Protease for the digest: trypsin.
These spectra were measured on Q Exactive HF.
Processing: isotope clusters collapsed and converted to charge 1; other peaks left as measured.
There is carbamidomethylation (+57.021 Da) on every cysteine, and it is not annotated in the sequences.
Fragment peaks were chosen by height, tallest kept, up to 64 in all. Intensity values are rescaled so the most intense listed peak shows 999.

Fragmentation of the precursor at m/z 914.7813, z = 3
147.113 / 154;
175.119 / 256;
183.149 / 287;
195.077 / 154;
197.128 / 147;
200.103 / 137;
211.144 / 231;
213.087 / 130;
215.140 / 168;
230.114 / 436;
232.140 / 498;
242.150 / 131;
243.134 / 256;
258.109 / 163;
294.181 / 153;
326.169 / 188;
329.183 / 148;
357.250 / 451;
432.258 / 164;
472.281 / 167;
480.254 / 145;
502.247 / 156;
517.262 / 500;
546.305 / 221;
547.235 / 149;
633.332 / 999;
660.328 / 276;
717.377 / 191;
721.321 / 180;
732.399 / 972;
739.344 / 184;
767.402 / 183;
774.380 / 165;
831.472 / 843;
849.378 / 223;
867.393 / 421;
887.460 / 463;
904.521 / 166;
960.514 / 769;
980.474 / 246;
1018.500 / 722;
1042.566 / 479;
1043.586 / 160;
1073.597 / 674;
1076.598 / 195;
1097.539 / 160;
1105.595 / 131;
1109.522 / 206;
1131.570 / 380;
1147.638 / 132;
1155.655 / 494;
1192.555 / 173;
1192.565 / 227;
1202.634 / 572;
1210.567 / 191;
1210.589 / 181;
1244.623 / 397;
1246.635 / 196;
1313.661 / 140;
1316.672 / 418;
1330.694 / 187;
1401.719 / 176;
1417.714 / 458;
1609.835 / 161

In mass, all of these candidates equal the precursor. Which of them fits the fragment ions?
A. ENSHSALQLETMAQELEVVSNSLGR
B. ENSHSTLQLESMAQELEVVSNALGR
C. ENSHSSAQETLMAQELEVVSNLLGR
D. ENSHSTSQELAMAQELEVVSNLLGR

Best fit: A

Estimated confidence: 0.99
What each peak is: 175.119 is y1 | 200.103 is internal AQ | 215.140 is internal LE-CO | 230.114 is internal QE-CO | 232.140 is y2 | 242.150 is internal LQ | 243.134 is internal LE | 258.109 is internal QE | 432.258 is y4 | 546.305 is y5 | 633.332 is y6 | 721.321 is b7-H2O | 732.399 is y7 | 739.344 is b7 | 831.472 is y8 | 849.378 is b8-H2O | 867.393 is b8 | 960.514 is y9 | 980.474 is b9 | 1073.597 is y10 | 1109.522 is b10 | 1192.555 is b11-H2O | 1202.634 is y11 | 1210.567 is b11 | 1313.661 is y12-NH3 | 1330.694 is y12 | 1401.719 is y13